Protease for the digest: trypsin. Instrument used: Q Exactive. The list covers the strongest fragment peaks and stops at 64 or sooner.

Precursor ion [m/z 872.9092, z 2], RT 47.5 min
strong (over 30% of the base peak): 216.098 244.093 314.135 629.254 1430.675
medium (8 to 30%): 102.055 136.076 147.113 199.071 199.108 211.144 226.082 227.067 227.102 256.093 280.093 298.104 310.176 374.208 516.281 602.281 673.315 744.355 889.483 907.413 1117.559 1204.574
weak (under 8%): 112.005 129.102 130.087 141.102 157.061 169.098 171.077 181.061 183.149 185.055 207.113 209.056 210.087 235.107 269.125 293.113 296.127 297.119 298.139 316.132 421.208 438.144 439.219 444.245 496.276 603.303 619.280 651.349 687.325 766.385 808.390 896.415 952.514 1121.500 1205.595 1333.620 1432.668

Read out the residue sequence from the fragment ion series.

A precursor at m/z 872.9092 with charge 2+ means a neutral mass of 1743.804 Da.

Start at 19.018 (water plus a proton) and follow the y series from the C-terminus:
y1 147.113: +128.095 = K
y2 310.176: +163.063 = Y
y3 439.219: +129.043 = E
y4 602.281: +163.062 = Y
y5 673.315: +71.034 = A
y6 744.355: +71.040 = A
y7 907.413: +163.058 = Y
y9 1117.559: +210.146 = perhaps L/I + P (order unknown)
y10 1204.574: +87.015 = S
y11 1333.620: +129.046 = E
y12 1430.675: +97.055 = P
MH+ minus the last y ion: 314.14 = perhaps Q + W (order unknown)

These steps get as far as <314.14>PES<210.146>YAAYEYK, leaving the gaps open.

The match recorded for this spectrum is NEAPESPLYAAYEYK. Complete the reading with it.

314.14: NEA, 314.123 by calculation
210.146: PL, 210.137 by calculation
Its calculated mass is 1743.799 Da, and the precursor gives 1743.804.

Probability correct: 99%
Fragment annotation: 147.113: y1; 310.176: y2; 439.219: y3; 602.281: y4; 673.315: y5; 744.355: y6; 907.413: y7; 1117.559: y9; 1204.574: y10; 1333.620: y11; 1430.675: y12; 244.093: b2; 129.102: y1-H2O; 130.087: y1-NH3; 421.208: y3-H2O; 226.082: b2-H2O; 227.067: b2-NH3; 297.119: b3-H2O; 298.104: b3-NH3; 216.098: a2; 141.102: AP-CO internal; 169.098: AP internal; 183.149: PL-CO internal; 199.108: PE-CO internal; 207.113: YA-CO internal; 211.144: PL internal; 227.102: PE internal; 235.107: YA internal; 293.113: YE internal; 298.139: EAP internal; 314.135: PES internal; 374.208: PLY internal; 516.281: PLYAA internal; 102.055: E immonium; 136.076: Y immonium